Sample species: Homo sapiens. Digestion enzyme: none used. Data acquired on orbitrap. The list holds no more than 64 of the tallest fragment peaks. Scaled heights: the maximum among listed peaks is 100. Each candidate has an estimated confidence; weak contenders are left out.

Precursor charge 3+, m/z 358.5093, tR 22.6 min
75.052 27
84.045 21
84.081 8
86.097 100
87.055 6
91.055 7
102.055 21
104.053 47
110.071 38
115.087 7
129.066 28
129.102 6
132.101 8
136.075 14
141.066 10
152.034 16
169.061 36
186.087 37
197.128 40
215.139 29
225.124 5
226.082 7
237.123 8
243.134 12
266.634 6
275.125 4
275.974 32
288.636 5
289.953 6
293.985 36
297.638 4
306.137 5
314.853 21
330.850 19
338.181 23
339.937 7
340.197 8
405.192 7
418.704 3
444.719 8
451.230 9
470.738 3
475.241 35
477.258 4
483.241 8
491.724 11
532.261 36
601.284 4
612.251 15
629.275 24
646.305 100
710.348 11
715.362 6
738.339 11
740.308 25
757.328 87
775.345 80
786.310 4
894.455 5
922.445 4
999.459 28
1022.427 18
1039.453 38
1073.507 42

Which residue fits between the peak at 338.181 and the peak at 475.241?
The spacing comes out at 137.060. That corresponds to histidine (H), residue mass 137.059.

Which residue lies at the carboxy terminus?
That is tyrosine (Y).

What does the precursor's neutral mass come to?
1072.506 Da; that is (m/z − 1.00728) times 3.

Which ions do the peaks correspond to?
y2 +RY: 338.181
y3 +H: 475.241
y4 +G: 532.261
y4++: 266.634
y5 +N: 646.305
y6 +E: 775.345
y7++ +I: 444.719
b2 +GQ: 186.087
y5-NH3: 629.275
y6-H2O: 757.328
y8-NH3: 999.459
b2-NH3: 169.061
prec: 1073.507
int. IE-CO: 215.139
int. IE-H2O: 225.124
int. IE: 243.134
Imm-E-H2O: 84.045
Imm-L/I: 86.097
Imm-N: 87.055
Imm-E: 102.055
Imm-H: 110.071
Imm-Y: 136.075

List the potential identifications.
1. GQIENGHRY [0.99]

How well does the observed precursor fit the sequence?
The theoretical value, m/z 358.5089, yields a relative error of +1.0 ppm.

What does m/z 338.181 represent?
m/z 338.181 is assigned as y2, that is, the last 2 residues (RY), charge 1+.

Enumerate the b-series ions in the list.
b2.